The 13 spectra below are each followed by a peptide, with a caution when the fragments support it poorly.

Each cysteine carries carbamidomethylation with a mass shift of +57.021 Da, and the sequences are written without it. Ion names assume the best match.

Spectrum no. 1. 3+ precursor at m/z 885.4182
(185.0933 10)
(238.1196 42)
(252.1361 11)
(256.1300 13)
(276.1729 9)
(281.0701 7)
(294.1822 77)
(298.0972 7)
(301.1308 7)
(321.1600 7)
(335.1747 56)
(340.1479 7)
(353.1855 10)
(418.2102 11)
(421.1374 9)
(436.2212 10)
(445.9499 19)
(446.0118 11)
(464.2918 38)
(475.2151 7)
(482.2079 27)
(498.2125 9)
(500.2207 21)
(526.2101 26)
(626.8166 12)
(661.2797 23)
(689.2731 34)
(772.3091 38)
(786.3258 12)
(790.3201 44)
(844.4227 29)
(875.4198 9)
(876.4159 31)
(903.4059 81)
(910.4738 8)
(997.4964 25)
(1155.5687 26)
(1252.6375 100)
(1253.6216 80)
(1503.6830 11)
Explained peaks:
294.1822 y2 +FK
464.2918 y4 +GI
910.4738 y7 +DW[Dioxidation]I
997.4964 y8 +S
1155.5687 y10 +SA
1252.6375 y11 +P
626.8166 y11++
876.4159 y16++
526.2101 b4
689.2731 b5 +Y
790.3201 b6 +T
903.4059 b7 +L
276.1729 y2-H2O
844.4227 y16-CH4SO++
772.3091 b6-H2O
498.2125 a4
661.2797 a5
185.0933 internal PS
238.1196 internal PGT-H2O
252.1361 internal PPG
256.1300 internal PGT
298.0972 internal CH
301.1308 internal HY
353.1855 internal PPGT
421.1374 internal SDW[Dioxidation]
500.2207 internal PPGTM[Oxidation]
Putative IDs:
- VECHYTLPPGTM[Oxidation]PSASDW[Dioxidation]IGIFK (30%)
- VECHYTLPP[Oxidation]GTMPSASDW[Dioxidation]IGIFK (10%)

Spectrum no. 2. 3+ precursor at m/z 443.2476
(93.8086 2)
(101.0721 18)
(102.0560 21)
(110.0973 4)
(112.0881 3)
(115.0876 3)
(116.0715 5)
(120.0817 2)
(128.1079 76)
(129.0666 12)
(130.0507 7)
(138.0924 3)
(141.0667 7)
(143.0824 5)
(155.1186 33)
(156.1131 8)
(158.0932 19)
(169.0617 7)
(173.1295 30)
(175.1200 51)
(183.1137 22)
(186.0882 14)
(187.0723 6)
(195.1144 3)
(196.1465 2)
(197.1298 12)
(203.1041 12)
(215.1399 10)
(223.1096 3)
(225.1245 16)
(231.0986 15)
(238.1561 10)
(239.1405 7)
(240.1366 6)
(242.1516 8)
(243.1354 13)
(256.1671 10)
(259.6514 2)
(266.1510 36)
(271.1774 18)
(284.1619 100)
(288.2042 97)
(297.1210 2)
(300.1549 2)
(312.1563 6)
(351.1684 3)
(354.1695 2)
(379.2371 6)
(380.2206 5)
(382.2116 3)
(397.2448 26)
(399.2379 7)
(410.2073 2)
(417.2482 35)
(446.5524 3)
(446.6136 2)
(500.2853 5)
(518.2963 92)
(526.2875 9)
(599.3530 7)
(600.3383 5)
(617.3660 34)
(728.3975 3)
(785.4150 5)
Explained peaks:
175.1200 y1 +R
288.2042 y2 +L
417.2482 y3 +E
518.2963 y4 +T
259.6514 y4++
617.3660 y5 +V
284.1619 b2 +[Acetyl]-LQ
397.2448 b3 +L
526.2875 b4 +E
158.0932 y1-NH3
271.1774 y2-NH3
399.2379 y3-H2O
500.2853 y4-H2O
599.3530 y5-H2O
600.3383 y5-NH3
728.3975 y6-NH3
785.4150 y7-NH3
266.1510 b2-H2O
379.2371 b3-H2O
380.2206 b3-NH3
128.1079 a1
256.1671 a2
169.0617 internal EG-H2O
186.0882 internal GQ
187.0723 internal EG
203.1041 internal TE-CO
215.1399 internal LE-CO
225.1245 internal LE-H2O
231.0986 internal TE
242.1516 internal QL
243.1354 internal LE
300.1549 internal LEG
101.0721 Q immonium
102.0560 E immonium
112.0881 R-NH3 immonium
Putative IDs:
- [Acetyl]-LQLEGQVTELR (90%)
Error: +5.0 ppm

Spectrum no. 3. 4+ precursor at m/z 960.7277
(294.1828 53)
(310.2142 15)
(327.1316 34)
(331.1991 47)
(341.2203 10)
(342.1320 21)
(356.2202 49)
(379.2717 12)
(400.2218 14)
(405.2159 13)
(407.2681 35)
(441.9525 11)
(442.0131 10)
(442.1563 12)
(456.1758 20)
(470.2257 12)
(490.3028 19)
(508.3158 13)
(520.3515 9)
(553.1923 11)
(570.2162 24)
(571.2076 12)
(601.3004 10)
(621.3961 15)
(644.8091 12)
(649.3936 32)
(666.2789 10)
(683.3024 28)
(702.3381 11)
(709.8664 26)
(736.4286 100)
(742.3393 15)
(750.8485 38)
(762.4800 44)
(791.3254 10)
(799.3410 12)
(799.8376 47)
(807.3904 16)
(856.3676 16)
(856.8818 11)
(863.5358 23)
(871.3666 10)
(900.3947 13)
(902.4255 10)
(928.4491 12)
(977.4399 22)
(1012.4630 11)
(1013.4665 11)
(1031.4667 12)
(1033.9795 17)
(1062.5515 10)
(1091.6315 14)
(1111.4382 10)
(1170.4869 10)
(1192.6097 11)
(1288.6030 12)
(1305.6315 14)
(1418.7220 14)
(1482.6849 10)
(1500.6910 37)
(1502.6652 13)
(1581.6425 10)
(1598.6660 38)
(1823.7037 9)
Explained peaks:
331.1991 y3 +PSK
871.3666 y8
1598.6660 y14
799.8376 y14++
856.3676 y15++ +I
977.4399 y17++ +LE
1033.9795 y18++ +I
356.2202 b3 +LLE
649.3936 b6 +PPV
762.4800 b7 +L
863.5358 b8 +T
1091.6315 b10 +LD
400.2218 y4-H3PO4
601.3004 y6-H3PO4
702.3381 y7-H3PO4
902.4255 y9-H3PO4
1031.4667 y10-H3PO4
1111.4382 y10-H2O
1288.6030 y12-H3PO4
644.8091 y12-H3PO4++
1500.6910 y14-H3PO4
1581.6425 y14-NH3
750.8485 y14-H3PO4++
791.3254 y14-NH3++
807.3904 y15-H3PO4++
928.4491 y17-H3PO4++
621.3961 a6
294.1828 internal PPV
310.2142 internal PVL
327.1316 internal DPN
341.2203 internal NLI
342.1320 internal PDE
407.2681 internal PPVL
442.1563 internal DPND
456.1758 internal PNDE
470.2257 internal PDEK
508.3158 internal PPVLT
570.2162 internal PNDEN
683.3024 internal PNDENL
Putative IDs:
- LLEPPVLTLDPNDENLILEIPDEKEEATSNS[Phospho]PSK (85%)
- LLEPPVLTLDPNDENLILEIPDEKEEATS[Phospho]NSPSK (10%)
Error: +4.3 ppm

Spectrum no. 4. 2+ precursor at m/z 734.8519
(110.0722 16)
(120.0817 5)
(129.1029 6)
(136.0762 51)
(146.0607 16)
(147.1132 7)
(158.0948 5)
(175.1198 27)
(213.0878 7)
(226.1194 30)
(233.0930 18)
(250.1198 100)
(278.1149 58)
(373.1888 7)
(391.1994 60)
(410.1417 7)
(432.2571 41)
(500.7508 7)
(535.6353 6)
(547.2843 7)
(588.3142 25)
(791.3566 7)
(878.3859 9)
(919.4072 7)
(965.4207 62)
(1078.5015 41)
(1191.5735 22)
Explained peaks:
175.1198 y1 +R
432.2571 y4 +GTV
547.2843 y5 +D
791.3566 y7 +S[Formyl]E
878.3859 y8 +S
965.4207 y9 +S
1078.5015 y10 +L
1191.5735 y11 +L
278.1149 b2 +NY
391.1994 b3 +L
158.0948 y1-NH3
373.1888 b3-H2O
250.1198 a2
136.0762 Y immonium
Putative IDs:
- NYLLSSS[Formyl]EDGTVR (80%)
- NYLLSS[Formyl]SEDGTVR (5%)

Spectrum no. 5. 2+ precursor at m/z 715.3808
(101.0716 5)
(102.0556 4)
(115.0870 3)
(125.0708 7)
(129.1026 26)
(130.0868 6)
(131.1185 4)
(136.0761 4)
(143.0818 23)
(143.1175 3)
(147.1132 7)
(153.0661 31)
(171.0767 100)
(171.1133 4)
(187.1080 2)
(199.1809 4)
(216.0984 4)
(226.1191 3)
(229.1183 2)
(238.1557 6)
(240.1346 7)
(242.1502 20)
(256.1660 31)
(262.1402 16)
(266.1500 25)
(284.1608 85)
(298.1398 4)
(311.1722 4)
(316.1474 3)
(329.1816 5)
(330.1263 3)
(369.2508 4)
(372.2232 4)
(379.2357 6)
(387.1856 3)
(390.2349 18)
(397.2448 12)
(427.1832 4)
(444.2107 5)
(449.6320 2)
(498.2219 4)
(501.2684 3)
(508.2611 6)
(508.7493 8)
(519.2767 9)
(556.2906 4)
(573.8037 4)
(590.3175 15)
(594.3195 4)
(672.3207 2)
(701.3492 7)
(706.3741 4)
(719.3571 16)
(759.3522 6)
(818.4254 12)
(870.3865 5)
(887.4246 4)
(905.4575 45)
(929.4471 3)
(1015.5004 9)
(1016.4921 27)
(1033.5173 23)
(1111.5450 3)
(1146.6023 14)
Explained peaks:
147.1132 y1 +K
262.1402 y2 +D
390.2349 y3 +K
519.2767 y4 +E
590.3175 y5 +A
719.3571 y6 +E
818.4254 y7 +V
905.4575 y8 +S
1033.5173 y9 +Q
1146.6023 y10 +L
573.8037 y10++
171.0767 b2 +[Acetyl]-AG
284.1608 b3 +L
397.2448 b4 +L
129.1026 y1-H2O
130.0868 y1-NH3
372.2232 y3-H2O
501.2684 y4-H2O
701.3492 y6-H2O
1015.5004 y9-H2O
1016.4921 y9-NH3
508.2611 y9-H2O++
508.7493 y9-NH3++
153.0661 b2-H2O
266.1500 b3-H2O
379.2357 b4-H2O
594.3195 b6-H2O
143.0818 a2
256.1660 a3
369.2508 a4
706.3741 parent-H2O++
143.1175 internal GL-CO
171.1133 internal GL
187.1080 internal SV
216.0984 internal QS
229.1183 internal VE
242.1502 internal LQ
311.1722 internal LQS-H2O
329.1816 internal LQS
387.1856 internal SVEA
444.2107 internal QSVE
101.0716 Q immonium
102.0556 E immonium
Putative IDs:
- [Acetyl]-AGLLQSVEAEKDK (85%)
Error: +0.7 ppm

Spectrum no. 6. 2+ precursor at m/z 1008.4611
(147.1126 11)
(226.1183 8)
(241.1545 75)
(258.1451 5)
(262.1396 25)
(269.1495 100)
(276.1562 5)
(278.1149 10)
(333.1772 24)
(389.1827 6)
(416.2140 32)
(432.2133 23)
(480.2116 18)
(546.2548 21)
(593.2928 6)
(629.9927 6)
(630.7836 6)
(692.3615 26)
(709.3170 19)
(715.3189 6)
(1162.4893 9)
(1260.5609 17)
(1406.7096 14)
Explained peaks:
147.1126 y1 +K
262.1396 y2 +D
333.1772 y3 +A
480.2116 y4 +M[Oxidation]
593.2928 y5 +I
269.1495 b2 +[Delta:H(2)C(2)]-LE
432.2133 b3 +Y
546.2548 b4 +N
709.3170 b5 +Y
1260.5609 b10
630.7836 b10++
416.2140 y4-CH4SO
692.3615 y6-CH4SO
241.1545 a2
278.1149 internal YN
Putative IDs:
- [Delta:H(2)C(2)]-LEYNYNSHNVYIM[Oxidation]ADK (90%)
Error: -0.9 ppm

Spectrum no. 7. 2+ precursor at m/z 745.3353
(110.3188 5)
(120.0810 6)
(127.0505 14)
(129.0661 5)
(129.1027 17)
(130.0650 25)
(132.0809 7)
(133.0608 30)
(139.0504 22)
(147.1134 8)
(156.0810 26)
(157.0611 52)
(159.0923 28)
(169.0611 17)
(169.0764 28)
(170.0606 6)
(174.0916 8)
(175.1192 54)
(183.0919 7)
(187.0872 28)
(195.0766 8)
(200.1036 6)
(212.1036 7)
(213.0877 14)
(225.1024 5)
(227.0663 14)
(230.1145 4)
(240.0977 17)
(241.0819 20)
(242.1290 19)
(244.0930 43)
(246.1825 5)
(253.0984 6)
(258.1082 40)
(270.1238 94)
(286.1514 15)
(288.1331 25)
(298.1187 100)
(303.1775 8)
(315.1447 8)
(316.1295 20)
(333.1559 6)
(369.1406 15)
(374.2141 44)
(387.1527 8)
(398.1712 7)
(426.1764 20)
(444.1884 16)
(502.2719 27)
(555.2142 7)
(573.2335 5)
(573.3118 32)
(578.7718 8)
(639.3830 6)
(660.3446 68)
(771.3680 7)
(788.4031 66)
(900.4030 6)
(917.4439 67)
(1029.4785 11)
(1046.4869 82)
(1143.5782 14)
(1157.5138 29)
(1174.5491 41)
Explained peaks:
175.1192 y1 +R
303.1775 y2 +Q
374.2141 y3 +A
502.2719 y4 +Q
573.3118 y5 +A
660.3446 y6 +S
788.4031 y7 +Q
917.4439 y8 +E
1046.4869 y9 +E
1174.5491 y10 +Q
316.1295 b2 +[Acetyl]-SW
444.1884 b3 +Q
573.2335 b4 +E
286.1514 y2-NH3
771.3680 y7-NH3
1157.5138 y10-NH3
578.7718 y10-H2O++
298.1187 b2-H2O
426.1764 b3-H2O
288.1331 a2
200.1036 internal AQ
230.1145 internal QE-CO
240.0977 internal QE-H2O
258.1082 internal QE
315.1447 internal WQ
369.1406 internal QEE-H2O
387.1527 internal QEE
159.0923 W immonium
Putative IDs:
- [Acetyl]-SWQEEQSAQAQR (80%)

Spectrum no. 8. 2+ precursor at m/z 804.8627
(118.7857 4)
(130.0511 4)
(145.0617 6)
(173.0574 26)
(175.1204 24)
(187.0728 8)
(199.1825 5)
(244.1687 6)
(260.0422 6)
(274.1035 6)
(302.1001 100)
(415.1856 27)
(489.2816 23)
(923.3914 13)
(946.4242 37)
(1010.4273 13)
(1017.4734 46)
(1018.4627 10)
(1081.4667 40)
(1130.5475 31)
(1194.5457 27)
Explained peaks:
175.1204 y1 +R
489.2816 y4 +NTV
923.3914 y8
1010.4273 y9 +S
1081.4667 y10 +A
1194.5457 y11 +L
173.0574 b2 +DG
302.1001 b3 +E
415.1856 b4 +I
946.4242 y9-CH4SO
1017.4734 y10-CH4SO
1130.5475 y11-CH4SO
145.0617 a2
274.1035 a3
187.0728 internal GE
Putative IDs:
- DGEILASGS[Formyl]M[Oxidation]DNTVR (85%)
Error: +0.7 ppm

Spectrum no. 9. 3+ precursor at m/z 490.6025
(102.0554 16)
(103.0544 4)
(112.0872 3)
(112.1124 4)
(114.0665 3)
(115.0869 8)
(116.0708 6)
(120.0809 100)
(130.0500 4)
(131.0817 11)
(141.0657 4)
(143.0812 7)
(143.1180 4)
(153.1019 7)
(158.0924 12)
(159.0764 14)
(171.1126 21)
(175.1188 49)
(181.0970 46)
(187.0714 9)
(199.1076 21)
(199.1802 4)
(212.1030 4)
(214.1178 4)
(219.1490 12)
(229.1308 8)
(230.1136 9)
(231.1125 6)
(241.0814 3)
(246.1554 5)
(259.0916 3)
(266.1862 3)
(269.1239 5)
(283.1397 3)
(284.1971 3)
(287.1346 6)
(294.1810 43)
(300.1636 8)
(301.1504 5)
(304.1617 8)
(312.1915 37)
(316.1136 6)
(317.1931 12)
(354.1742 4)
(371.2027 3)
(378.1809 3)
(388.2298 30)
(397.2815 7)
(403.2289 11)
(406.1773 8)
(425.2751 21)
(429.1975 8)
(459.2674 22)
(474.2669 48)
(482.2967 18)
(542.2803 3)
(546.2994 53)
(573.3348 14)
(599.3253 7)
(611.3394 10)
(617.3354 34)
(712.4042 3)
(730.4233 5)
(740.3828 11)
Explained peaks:
175.1188 y1 +R
246.1554 y2 +A
317.1931 y3 +A
388.2298 y4 +A
459.2674 y5 +A
546.2994 y6 +S
617.3354 y7 +A
730.4233 y8 +L
199.1076 b2 +[Delta:H(2)C(2)]-AT
312.1915 b3 +L
425.2751 b4 +L
482.2967 b5 +G
611.3394 b6 +E
740.3828 b7 +E
158.0924 y1-NH3
229.1308 y2-NH3
300.1636 y3-NH3
371.2027 y4-NH3
599.3253 y7-H2O
712.4042 y8-H2O
181.0970 b2-H2O
294.1810 b3-H2O
171.1126 a2
284.1971 a3
397.2815 a4
115.0869 internal AA-CO
131.0817 internal AS-CO
141.0657 internal AS-H2O
143.0812 internal AA
159.0764 internal AS
187.0714 internal GE
212.1030 internal ASA-H2O
214.1178 internal AAA
230.1136 internal ASA
241.0814 internal EE-H2O
259.0916 internal EE
301.1504 internal ASAA
316.1136 internal GEE
429.1975 internal LGEE
102.0554 E immonium
112.0872 R-NH3 immonium
Putative IDs:
- [Delta:H(2)C(2)]-ATLLGEELASAAAAR (90%)
Error: -2.0 ppm

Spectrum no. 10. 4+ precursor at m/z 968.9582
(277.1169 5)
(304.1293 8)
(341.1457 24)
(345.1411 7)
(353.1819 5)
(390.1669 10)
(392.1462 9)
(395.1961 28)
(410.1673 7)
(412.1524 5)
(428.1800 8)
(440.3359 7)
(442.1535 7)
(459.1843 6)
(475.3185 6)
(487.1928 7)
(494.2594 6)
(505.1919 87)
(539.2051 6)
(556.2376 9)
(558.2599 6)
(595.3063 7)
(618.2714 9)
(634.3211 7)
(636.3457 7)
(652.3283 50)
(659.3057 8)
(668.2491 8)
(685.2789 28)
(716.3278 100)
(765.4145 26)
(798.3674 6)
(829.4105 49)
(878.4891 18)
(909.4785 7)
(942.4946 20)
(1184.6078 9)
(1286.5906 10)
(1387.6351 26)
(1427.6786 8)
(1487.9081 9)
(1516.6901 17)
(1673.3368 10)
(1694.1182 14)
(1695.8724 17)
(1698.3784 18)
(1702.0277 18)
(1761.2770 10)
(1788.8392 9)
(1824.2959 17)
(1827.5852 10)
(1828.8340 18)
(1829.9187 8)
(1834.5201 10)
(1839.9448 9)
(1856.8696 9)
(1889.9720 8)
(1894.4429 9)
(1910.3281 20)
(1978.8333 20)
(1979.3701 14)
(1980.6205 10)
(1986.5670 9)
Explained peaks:
395.1961 y3 +M[Oxidation]TK
558.2599 y4 +Y
659.3057 y5 +T
716.3278 y6 +G
829.4105 y7 +L
942.4946 y8 +L
1184.6078 y10 +EL
390.1669 b3 +[Acetyl]-AFE
505.1919 b4 +D
618.2714 b5 +L
494.2594 y4-CH4SO
595.3063 y5-CH4SO
652.3283 y6-CH4SO
765.4145 y7-CH4SO
341.1457 internal PEN
345.1411 internal SQE
392.1462 internal FED
412.1524 internal TYM[Oxidation]
428.1800 internal PENS
459.1843 internal ENSQ
556.2376 internal PENSQ
685.2789 internal PENSQE
Putative IDs:
- [Acetyl]-AFEDLETDDFTTATGHINLPENSQELLLGTYM[Oxidation]TK (40%)

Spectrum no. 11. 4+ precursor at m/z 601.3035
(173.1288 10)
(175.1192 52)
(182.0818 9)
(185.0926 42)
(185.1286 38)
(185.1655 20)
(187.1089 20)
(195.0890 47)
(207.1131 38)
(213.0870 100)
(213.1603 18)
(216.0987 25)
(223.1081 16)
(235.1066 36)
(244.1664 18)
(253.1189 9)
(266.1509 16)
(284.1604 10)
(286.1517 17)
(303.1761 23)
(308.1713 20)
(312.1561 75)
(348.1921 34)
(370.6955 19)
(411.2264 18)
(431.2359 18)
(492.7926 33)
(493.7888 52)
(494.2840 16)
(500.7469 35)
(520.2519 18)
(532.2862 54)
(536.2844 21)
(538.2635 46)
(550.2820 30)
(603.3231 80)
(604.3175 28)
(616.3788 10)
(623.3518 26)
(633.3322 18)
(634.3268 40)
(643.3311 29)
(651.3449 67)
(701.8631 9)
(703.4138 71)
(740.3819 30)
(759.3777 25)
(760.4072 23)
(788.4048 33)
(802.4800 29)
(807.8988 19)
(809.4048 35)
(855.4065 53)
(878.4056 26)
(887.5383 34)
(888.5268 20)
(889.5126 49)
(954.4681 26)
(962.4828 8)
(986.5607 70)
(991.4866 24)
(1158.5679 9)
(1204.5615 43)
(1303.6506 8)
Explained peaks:
175.1192 y1 +R
303.1761 y2 +Q
431.2359 y3 +Q
532.2862 y4 +T
603.3231 y5 +A
740.3819 y6 +H
370.6955 y6++
855.4065 y7 +S[Formyl]
954.4681 y8 +V
1204.5615 y10 +SY
1303.6506 y11 +V
701.8631 y12++ +V
759.3777 y13++ +D
807.8988 y14++ +P
195.0890 b2 +HG
308.1713 b3 +I
538.2635 b5 +TE
651.3449 b6 +L
788.4048 b7 +H
500.7469 b9++ +PD
550.2820 b10++ +V
643.3311 b12++ +VS
286.1517 y2-NH3
520.2519 b5-H2O
633.3322 b6-H2O
634.3268 b12-H2O++
623.3518 a6
760.4072 a7
185.0926 internal PD-CO
187.1089 internal VS
213.0870 internal PD
312.1561 internal PDV
411.2264 internal PDVV
Putative IDs:
- HGITELHPDVVSYVS[Formyl]HATQQR (90%)
Error: +3.1 ppm

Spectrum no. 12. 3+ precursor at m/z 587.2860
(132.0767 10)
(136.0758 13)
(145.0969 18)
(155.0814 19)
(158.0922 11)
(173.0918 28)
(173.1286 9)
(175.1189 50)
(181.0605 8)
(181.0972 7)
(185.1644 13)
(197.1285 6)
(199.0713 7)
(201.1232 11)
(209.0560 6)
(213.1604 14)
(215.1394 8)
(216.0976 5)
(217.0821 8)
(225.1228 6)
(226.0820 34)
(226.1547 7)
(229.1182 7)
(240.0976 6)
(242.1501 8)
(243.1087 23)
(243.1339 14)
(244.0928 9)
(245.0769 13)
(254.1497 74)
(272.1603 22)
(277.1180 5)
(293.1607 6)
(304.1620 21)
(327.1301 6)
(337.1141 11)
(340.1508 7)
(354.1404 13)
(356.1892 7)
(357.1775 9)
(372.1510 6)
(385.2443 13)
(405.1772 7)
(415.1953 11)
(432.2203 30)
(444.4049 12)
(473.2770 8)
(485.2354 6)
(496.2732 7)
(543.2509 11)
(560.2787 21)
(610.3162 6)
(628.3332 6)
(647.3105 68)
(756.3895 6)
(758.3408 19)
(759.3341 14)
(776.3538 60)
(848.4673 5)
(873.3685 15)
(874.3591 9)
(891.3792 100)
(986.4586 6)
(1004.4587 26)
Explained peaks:
175.1189 y1 +R
304.1620 y2 +E
432.2203 y3 +Q
560.2787 y4 +Q
647.3105 y5 +S
776.3538 y6 +E
891.3792 y7 +D
1004.4587 y8 +L
173.0918 b2 +AT
272.1603 b3 +V
385.2443 b4 +L
628.3332 b6 +QN[Deamidated]
756.3895 b7 +Q
158.0922 y1-NH3
415.1953 y3-NH3
543.2509 y4-NH3
758.3408 y6-H2O
759.3341 y6-NH3
873.3685 y7-H2O
874.3591 y7-NH3
986.4586 y8-H2O
155.0814 b2-H2O
254.1497 b3-H2O
496.2732 b5-NH3
610.3162 b6-H2O
145.0969 a2
173.1286 internal TV-CO
185.1644 internal VL-CO
199.0713 internal ES-H2O
201.1232 internal TV
213.1604 internal VL
216.0976 internal SQ
217.0821 internal ES
229.1182 internal LD
242.1501 internal LQ
244.0928 internal QN[Deamidated]
245.0769 internal DE
357.1775 internal LQN[Deamidated]
372.1510 internal QN[Deamidated]Q
485.2354 internal LQN[Deamidated]Q
Putative IDs:
- ATVLQN[Deamidated]QLDESQQER (70%)
- ATVLQ[Deamidated]NQLDESQQER (25%)

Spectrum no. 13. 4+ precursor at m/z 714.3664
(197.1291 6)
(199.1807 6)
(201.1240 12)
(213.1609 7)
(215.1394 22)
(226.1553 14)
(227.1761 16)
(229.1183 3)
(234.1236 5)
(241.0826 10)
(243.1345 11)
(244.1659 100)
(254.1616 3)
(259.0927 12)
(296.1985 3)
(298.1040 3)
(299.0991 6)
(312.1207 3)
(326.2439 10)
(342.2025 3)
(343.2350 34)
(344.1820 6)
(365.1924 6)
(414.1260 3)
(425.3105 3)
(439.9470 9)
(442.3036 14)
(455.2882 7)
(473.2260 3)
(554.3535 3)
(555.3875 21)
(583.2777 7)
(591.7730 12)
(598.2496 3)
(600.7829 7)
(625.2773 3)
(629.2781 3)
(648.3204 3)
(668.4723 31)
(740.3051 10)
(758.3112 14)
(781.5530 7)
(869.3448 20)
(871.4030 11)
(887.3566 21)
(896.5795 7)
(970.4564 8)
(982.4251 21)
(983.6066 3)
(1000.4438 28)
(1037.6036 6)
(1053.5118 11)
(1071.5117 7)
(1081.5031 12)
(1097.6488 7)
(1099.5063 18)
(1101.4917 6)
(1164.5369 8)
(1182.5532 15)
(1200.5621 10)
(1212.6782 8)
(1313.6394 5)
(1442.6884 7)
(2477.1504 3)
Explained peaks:
244.1659 y2 +PK
343.2350 y3 +V
442.3036 y4 +V
555.3875 y5 +L
668.4723 y6 +L
781.5530 y7 +I
896.5795 y8 +D
983.6066 y9 +S
1097.6488 y11 +GG
1212.6782 y12 +D
758.3112 b6
887.3566 b7 +E
1000.4438 b8 +L
1099.5063 b9 +V
1200.5621 b10 +T
600.7829 b10++
1313.6394 b11 +L
1442.6884 b12 +E
226.1553 y2-H2O
365.1924 b3-H2O
625.2773 b5-H2O
740.3051 b6-H2O
869.3448 b7-H2O
982.4251 b8-H2O
1081.5031 b9-H2O
1182.5532 b10-H2O
591.7730 b10-H2O++
648.3204 b11-H2O++
1071.5117 a9
197.1291 internal VP
199.1807 internal IL-CO
201.1240 internal VT
213.1609 internal LV
215.1394 internal TL
227.1761 internal IL
229.1183 internal DI
241.0826 internal EE-H2O
243.1345 internal EL
254.1616 internal PR
259.0927 internal EE
296.1985 internal VVP
326.2439 internal LLV
342.2025 internal ELV
344.1820 internal TLE
425.3105 internal LLVV
455.2882 internal DILL
473.2260 internal TLEE
Putative IDs:
- EPRP[Oxidation]M[Oxidation]DELVTLEEADGGSDILLVVPK (55%)
- EP[Oxidation]RPM[Oxidation]DELVTLEEADGGSDILLVVPK (15%)

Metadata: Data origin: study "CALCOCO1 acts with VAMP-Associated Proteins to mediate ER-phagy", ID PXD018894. The analysed material came from Homo sapiens. The study asks which proteins interact with the autophagy receptor CALCOCO1 and how it mediates ER-phagy. EGFP-CALCOCO1 was immunoprecipitated from stably expressing HEK293 cells and bound proteins were identified by mass spectrometry, filtered against a GFP control pull-down. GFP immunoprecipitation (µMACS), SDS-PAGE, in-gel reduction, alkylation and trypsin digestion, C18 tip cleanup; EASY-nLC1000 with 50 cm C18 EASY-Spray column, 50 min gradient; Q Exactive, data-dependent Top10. Experimental condition: strain: Flp-In T-REx HEK293; material: cell lysate; genotype: stable expression of EGFP-CALCOCO1; treatment: bait: EGFP-CALCOCO1; extract: GFP immunoprecipitate. The digest was prepared with trypsin. Instrument: Q Exactive (fragmentation by HCD).